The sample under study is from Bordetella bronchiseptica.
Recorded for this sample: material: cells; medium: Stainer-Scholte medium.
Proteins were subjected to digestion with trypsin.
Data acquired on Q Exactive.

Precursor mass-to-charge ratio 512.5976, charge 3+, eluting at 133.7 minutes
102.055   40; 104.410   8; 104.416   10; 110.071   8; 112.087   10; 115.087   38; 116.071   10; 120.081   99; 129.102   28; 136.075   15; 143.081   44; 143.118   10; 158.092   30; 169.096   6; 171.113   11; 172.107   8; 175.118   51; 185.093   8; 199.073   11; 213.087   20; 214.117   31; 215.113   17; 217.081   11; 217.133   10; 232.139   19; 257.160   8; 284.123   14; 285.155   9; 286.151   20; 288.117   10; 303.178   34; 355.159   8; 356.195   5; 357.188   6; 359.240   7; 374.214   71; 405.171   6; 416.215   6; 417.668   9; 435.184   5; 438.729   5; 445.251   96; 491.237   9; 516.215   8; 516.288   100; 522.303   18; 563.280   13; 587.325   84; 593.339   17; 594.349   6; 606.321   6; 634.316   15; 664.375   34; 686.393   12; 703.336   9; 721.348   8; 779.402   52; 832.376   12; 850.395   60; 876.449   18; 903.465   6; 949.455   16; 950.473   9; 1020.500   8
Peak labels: 102.055 E immonium | 112.087 R-NH3 immonium | 115.087 internal AA-CO | 120.081 F immonium | 143.081 internal AA | 143.118 internal VA-CO | 158.092 y1-NH3 | 171.113 internal VA | 175.118 y1 | 199.073 internal SE-H2O | 214.117 internal AAA | 215.113 y2-NH3 | 217.081 internal SE | 232.139 y2 | 285.155 internal AAAA | 286.151 y3-NH3 | 288.117 internal TAD | 303.178 y3 | 357.188 y4-NH3 | 374.214 y4 | 416.215 b4 | 435.184 internal TADF | 445.251 y5 | 516.288 y6 | 563.280 b5 | 587.325 y7 | 606.321 a6 | 634.316 b6 | 686.393 y8 | 703.336 b7-H2O | 721.348 b7 | 832.376 b8-H2O | 850.395 b8 | 949.455 b9 | 1020.500 b10
What it could be:
1) KTADFASEVAAAAAGR (99%)
Elemental formula: C65H106N20O23
Precursor error: -2.0 ppm
Matched intensity: 73%
Protein: Elongation factor Ts (tsf, Q7WJ93)
Position in protein: 276-291
Taxon: Bordetella bronchiseptica